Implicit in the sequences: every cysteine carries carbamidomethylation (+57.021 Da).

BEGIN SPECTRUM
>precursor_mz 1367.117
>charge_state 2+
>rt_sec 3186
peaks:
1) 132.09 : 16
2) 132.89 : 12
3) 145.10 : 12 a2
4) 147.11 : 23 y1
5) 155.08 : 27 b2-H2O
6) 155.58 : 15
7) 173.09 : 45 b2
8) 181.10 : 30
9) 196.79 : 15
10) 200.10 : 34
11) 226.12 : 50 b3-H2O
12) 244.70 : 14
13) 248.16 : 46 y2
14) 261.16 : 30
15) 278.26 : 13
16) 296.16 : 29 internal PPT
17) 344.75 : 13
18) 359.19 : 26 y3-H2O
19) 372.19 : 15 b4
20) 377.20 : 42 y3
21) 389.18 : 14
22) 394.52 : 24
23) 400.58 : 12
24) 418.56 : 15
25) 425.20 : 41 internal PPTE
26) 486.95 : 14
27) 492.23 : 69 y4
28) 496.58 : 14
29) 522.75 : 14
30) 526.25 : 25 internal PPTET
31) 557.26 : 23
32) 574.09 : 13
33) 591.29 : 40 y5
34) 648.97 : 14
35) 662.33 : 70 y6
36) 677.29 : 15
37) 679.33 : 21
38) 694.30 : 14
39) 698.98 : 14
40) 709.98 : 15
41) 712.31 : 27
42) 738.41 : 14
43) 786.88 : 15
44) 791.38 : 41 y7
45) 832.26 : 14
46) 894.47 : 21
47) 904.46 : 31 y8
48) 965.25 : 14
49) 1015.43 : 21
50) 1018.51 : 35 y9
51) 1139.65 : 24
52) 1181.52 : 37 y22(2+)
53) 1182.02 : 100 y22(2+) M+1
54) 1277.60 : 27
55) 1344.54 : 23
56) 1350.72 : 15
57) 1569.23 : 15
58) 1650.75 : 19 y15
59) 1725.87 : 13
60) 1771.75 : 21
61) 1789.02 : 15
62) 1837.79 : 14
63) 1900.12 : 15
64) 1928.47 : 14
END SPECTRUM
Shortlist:
  ATAQPPTETGESSQ(+0.98)AEENIEAVDETK [85%]
Elemental formula: C111H177N29O51
Intensity explained: 52%
Backbone bonds with an ion: 12 of 25
Protein's organism: Homo sapiens
Precursor neutral mass: 2732.219 Da

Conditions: The sample comes from Homo sapiens. Experimental condition: clinical group: histologically normal; time: fetal; material: brain; extract: basic reversed-phase peptide fractionation; method: basic reversed-phase fractionation, LTQ Orbitrap Elite; fraction: 19. Proteolysis was carried out with trypsin. Peptide fragmentation: HCD.